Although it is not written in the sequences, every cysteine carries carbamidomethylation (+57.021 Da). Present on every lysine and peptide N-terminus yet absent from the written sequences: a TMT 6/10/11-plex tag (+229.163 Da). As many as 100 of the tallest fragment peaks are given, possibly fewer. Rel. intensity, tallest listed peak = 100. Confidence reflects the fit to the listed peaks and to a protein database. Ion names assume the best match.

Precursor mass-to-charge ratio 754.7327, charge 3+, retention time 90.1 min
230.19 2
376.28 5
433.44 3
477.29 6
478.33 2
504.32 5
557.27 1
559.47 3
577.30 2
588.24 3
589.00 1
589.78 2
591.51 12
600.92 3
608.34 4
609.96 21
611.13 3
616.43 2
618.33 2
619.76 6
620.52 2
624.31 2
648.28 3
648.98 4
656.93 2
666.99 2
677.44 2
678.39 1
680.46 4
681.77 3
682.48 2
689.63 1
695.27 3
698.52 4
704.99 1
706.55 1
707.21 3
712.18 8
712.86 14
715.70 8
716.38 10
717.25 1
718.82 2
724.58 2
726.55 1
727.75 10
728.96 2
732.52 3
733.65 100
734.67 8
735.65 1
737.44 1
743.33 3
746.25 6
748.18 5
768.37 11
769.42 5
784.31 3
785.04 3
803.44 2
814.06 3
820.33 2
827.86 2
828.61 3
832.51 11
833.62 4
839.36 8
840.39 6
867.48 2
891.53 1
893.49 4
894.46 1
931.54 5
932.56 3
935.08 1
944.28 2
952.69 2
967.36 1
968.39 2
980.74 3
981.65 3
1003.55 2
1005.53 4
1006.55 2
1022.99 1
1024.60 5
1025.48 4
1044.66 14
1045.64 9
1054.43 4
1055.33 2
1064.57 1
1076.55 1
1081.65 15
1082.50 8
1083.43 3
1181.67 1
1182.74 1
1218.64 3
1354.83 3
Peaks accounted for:
376.28,y1 +K
608.34,y3 +MT
768.37,y4 +C
839.36,y5 +A
1024.60,y7 +GQ
1081.65,y8 +G
1218.64,y9 +H
609.96,y9^2
832.51,b5
931.54,b6 +V
1044.66,b7 +I
1181.67,b8 +H
591.51,b8^2
712.86,b11^2 +GGQ
893.49,b14^2 +ACM
769.42,y4 isotope
833.62,b5 isotope
932.56,b6 isotope
1025.48,y7 isotope
1045.64,b7 isotope
1082.50,y8 isotope
Top hit: QM(+15.99)IVDVIHGGQACMTK (confident, 99%)
Mods: oxidation on M2
Elemental formula: C90[13C]8H166N24[15N]2O28S3
Matched intensity: 34%
Bond coverage: 10 of 15
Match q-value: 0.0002
Species: Paratrimastix pyriformis
Observed mass: 2261.176 Da
Stretches of unproven order: Q1-D5, G10-Q11

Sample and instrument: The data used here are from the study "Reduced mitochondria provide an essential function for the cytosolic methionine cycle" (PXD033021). This one is from Paratrimastix pyriformis. Sample details: material: cells; tmt channels: differential centrifugation subcellular fractions (LOPIT). Digestion of the proteins employed trypsin. Tandem mass spectra were obtained on Orbitrap Fusion by means of CID fragmentation. Expect fragment mass errors of up to 0.5 m/z.